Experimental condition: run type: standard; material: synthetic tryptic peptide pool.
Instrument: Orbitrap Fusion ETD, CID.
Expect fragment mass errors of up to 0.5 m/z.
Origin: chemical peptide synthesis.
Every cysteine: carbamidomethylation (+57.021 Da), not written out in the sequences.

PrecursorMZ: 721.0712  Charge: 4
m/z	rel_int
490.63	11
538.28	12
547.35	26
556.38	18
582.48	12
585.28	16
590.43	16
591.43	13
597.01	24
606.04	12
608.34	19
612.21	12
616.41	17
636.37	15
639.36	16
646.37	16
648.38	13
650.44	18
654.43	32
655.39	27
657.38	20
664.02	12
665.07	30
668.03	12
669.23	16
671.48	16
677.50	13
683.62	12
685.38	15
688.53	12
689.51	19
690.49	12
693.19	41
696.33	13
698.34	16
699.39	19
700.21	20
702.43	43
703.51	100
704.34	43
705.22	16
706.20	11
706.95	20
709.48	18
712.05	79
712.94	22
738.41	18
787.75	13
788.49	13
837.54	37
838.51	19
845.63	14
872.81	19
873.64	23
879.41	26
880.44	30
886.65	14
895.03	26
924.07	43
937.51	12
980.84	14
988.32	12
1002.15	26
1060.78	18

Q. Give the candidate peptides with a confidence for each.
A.
  HHEGVEMCLVDVPAVAEEFM(ox)SM(ox)FGK, almost certain, 99%

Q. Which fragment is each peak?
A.
mz,ion
547.35,b9²⁺
585.28,y5
597.01,b10²⁺
654.43,b11²⁺ or y11²⁺
738.41,y13²⁺
837.54,b15²⁺
845.63,y15²⁺
872.81,b16²⁺
879.41,y7
895.03,y16²⁺
937.51,b17²⁺
1002.15,b18²⁺